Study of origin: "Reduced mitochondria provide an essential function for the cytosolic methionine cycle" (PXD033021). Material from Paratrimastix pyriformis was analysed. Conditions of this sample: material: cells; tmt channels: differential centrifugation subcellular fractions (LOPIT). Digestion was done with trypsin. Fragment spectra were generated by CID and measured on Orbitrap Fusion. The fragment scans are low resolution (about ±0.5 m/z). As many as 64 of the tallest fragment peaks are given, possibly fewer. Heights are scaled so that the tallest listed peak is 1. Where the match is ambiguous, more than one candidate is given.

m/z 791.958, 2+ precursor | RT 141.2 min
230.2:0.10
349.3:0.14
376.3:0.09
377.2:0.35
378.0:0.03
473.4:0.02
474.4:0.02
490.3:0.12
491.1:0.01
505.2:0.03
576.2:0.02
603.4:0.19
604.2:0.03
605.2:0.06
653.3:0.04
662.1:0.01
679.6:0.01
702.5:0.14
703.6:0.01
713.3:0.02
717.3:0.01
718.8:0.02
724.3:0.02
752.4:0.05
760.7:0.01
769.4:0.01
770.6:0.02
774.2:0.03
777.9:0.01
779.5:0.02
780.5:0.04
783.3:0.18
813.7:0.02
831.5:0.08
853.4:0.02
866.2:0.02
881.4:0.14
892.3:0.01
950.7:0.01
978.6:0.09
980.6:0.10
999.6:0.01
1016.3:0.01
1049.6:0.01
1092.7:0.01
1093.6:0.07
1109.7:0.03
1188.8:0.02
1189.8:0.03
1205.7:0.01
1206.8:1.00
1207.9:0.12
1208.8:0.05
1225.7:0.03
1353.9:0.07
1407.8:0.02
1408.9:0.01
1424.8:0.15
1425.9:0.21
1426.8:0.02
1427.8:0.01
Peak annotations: 376.3 [y(1)]; 490.3 [y(2)]; 603.4 [y(3)]; 702.5 [y(4)]; 831.5 [y(5)]; 978.6 [y(6)]; 1109.7 [y(7)]; 1206.8 [y(8)]; 377.2 [b(1)]; 605.2 [b(3)]; 752.4 [b(4)]; 881.4 [b(5)]; 980.6 [b(6)]; 1093.6 [b(7)]; 473.4 [y(2)-NH3]; 349.3 [a(1)]; 783.3 [prec-H2O++]; 491.1 [y(2) isotope]; 604.2 [y(3) isotope]; 703.6 [y(4) isotope]; 1207.9 [y(8) isotope]
Rank 1: (tmt)-FPMFEVLNK(tmt)
How sure: 99%
Modifications: a TMT 6/10/11-plex tag on the N-terminus and a TMT 6/10/11-plex tag on K9; Molecular formula: C70[13C]8H121N13[15N]2O17S; Observed mass: 1581.901 Da